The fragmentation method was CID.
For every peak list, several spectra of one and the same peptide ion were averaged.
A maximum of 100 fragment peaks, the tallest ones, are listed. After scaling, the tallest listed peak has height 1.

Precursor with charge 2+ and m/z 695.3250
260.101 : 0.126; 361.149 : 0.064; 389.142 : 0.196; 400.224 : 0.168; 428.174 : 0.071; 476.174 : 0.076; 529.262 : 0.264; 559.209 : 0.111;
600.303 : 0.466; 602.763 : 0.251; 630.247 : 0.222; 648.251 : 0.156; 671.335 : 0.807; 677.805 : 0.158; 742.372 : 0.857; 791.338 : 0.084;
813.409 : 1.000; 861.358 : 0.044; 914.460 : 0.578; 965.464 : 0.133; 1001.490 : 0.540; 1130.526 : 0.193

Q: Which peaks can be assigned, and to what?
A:
- y4, 400.224
- y5 +E, 529.262
- y6 +A, 600.303
- y7 +A, 671.335
- y8 +A, 742.372
- y9 +A, 813.409
- y10 +T, 914.460
- y11 +S, 1001.490
- y12 +E, 1130.526
- b3 +AGM, 260.101
- b4 +E, 389.142
- b5 +S, 476.174
- b7 +TA, 648.251
- b10 +AAA, 861.358
- b6-H2O, 559.209
- b7-H2O, 630.247
- a4, 361.149

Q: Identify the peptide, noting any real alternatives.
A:
1. AGMESTAAAAEAGPR (99%)

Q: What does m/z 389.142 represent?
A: The peak at m/z 389.142 is the ion b4, which here means the first 4 residues (AGME), charge 1+.

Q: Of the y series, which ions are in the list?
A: y4, y5, y6, y7, y8, y9, y10, y11 and y12.